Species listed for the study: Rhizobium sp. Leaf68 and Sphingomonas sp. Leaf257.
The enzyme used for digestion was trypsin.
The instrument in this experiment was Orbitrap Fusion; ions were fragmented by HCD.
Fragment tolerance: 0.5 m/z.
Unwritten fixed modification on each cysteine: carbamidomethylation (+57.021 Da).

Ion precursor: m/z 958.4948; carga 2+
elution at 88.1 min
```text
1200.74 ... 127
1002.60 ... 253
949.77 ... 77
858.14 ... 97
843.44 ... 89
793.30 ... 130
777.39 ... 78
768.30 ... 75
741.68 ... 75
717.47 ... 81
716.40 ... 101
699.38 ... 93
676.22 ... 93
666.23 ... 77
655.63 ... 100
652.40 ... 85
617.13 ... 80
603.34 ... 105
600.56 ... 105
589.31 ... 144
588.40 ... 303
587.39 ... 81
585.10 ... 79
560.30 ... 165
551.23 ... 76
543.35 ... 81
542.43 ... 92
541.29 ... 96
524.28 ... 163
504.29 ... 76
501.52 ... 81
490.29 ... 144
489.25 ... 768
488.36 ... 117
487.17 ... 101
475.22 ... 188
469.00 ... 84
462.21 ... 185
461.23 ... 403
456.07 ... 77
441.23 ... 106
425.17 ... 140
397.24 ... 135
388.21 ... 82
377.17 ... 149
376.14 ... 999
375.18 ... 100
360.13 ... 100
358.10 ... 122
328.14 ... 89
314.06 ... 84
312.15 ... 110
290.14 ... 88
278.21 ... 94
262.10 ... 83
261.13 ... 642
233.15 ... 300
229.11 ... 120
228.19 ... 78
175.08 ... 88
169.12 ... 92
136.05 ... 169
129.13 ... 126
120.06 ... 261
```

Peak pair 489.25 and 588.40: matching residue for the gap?
The separation is 99.15, consistent with valine (V) at residue mass 99.07.

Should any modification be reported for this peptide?
Yes, it bears oxidation on M1.

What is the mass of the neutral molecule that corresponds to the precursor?
From (m/z − 1.00728) × 2 we get 1914.975 Da.

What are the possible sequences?
  M[Oxidation]LDIVQPTPQTVDALMK | 99%

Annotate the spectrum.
{"b3": 376.14, "b4": 489.25, "b2": 261.13, "a4": 461.23, "b5": 588.40, "a2": 233.15, "a1": 120.06, "y9": 1002.60, "a5 or y5-NH3": 560.30, "b3 isotope": 377.17, "b5 isotope": 589.31, "b4 isotope": 490.29, "y11": 1200.74, "y1-H2O": 129.13, "b3-H2O": 358.10, "b6": 716.40, "y2": 278.21, "y6": 676.22, "b6-NH3": 699.38, "y7": 777.39, "prec-H2O++": 949.77}

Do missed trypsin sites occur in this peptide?
Zero.